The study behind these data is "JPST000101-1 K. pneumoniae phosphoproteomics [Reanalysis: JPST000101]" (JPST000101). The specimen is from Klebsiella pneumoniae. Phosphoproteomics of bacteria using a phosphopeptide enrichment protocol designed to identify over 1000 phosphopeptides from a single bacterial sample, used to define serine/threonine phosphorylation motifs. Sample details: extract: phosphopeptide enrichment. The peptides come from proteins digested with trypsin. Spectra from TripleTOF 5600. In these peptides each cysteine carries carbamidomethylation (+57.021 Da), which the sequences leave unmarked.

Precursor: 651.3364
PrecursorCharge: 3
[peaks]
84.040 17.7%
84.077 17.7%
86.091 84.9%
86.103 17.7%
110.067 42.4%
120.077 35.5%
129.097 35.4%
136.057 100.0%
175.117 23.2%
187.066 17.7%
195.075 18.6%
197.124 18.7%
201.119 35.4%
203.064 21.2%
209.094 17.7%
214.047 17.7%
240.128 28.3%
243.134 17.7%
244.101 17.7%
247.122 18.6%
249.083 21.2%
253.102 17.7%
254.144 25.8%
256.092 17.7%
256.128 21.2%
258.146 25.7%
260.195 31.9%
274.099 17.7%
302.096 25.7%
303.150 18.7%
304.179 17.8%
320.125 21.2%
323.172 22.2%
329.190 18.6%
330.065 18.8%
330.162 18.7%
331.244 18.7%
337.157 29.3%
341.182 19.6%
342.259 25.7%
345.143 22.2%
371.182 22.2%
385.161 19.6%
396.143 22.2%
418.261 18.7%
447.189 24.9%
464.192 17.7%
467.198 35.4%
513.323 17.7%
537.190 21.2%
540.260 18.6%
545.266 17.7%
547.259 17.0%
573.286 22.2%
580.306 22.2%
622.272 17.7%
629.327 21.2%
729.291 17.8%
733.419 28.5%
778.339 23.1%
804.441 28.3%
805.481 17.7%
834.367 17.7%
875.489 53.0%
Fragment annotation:
m/z 875.489: y9
m/z 201.119: y4-NH3++
m/z 260.195: y2
m/z 733.419: y7
m/z 804.441: y8
m/z 256.128: b3-CH4SO
m/z 320.125: b3
m/z 537.190: b5
m/z 418.261: y4
Peptide: TM(+15.99)ACGIAGLSVAADSLSAIK
Conf.: probable
Mass error: +6.1 ppm
Explained intensity: 16%
Bond coverage: 7 of 19
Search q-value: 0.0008
Measured neutral mass: 1950.987 Da
Residues the ladder does not order: T1-A3, C4-G5, I6-V11, D14-L16, S17-A18, I19-K20